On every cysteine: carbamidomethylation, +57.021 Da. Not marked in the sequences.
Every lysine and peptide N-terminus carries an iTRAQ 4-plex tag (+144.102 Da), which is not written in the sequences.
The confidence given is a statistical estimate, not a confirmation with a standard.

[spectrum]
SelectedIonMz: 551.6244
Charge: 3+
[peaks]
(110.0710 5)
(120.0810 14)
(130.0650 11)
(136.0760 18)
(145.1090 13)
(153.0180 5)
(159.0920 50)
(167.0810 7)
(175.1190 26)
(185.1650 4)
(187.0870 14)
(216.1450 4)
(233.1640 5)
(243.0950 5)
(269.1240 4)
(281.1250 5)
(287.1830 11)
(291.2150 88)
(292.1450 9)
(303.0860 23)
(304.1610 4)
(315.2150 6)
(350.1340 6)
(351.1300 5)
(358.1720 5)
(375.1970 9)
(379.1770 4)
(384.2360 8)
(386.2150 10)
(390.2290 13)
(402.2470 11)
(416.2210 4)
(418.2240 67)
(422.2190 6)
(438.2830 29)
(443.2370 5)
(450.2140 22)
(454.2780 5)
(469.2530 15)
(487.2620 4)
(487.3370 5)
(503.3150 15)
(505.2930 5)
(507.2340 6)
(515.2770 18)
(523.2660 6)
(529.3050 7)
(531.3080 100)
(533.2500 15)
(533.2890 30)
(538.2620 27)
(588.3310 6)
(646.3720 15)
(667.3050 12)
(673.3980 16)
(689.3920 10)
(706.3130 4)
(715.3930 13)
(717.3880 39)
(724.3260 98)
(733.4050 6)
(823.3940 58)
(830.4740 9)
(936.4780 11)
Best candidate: AAMIWIVGEYAER
Estimated confidence: 0.99
Formula: C73[13C]3H117N18[15N]O20S
Error: -0.0 ppm
Bonds covered: 12 of 12
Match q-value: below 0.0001
Observed mass: 1651.851 Da
Order taken from the database: none
Marked peaks: 531.3080 b(4); 724.3260 y(6); 418.2240 b(3); 823.3940 y(7); 159.0920 W immonium; 717.3880 b(5); 538.2620 y(4); 175.1190 y(1); 136.0760 Y immonium; 503.3150 a(4); 145.1090 whole tag; 390.2290 a(3); 667.3050 y(5); 936.4780 y(8); 287.1830 b(2); 689.3920 a(5); 830.4740 b(6); 375.1970 y(3); 350.1340 GEY internal; 358.1720 y(3)-NH3; 706.3130 y(6)-H2O; 216.1450 b(1); 304.1610 y(2)

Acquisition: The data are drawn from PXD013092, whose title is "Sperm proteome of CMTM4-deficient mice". The origin of the sample is Mus musculus. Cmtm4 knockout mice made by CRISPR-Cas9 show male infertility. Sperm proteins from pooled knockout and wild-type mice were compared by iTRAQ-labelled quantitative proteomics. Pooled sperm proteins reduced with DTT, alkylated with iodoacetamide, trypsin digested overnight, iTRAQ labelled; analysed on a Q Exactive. The sample: material: sperm; itraq mix: Cmtm4 knockout and wild type. The peptides come from proteins digested with trypsin. Instrument = Q Exactive.